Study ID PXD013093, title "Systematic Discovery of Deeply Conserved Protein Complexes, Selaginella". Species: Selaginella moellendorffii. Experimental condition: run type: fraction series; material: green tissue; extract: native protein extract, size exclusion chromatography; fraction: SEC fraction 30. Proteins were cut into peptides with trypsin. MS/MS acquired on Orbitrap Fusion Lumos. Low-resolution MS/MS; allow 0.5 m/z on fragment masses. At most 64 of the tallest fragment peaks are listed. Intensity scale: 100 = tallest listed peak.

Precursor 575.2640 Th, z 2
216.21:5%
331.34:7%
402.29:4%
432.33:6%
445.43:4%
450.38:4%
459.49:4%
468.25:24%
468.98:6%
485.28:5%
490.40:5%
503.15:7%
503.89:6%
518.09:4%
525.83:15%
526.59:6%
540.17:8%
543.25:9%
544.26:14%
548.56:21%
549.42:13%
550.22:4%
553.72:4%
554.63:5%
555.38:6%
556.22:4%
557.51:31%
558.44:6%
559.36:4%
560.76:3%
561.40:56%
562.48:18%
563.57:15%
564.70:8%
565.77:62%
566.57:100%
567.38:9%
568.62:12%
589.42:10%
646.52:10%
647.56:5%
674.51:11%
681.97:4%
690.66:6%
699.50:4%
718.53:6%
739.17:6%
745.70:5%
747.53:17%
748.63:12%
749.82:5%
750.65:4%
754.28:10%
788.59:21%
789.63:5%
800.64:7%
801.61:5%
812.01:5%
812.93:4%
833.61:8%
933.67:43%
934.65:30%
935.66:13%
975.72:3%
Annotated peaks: 432.33 [y(4)]; 561.40 [y(5)]; 674.51 [y(6)]; 788.59 [y(7)]; 468.25 [y(8)^2]; 525.83 [y(9)^2]; 589.42 [b(5)]; 718.53 [b(6)]; 833.61 [b(7)]; 566.57 [precursor-18^2]; 562.48 [y(5) iso1]; 789.63 [y(7) iso1]
Putative peptide: VDM(+15.99)NIEDAAR
Confidence: 99%
Modifications: oxidation on M3
Elemental formula: C45H76N14O19S
Bonds covered: 7 of 9
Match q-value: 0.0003
Order not shown by the fragments: A8-R10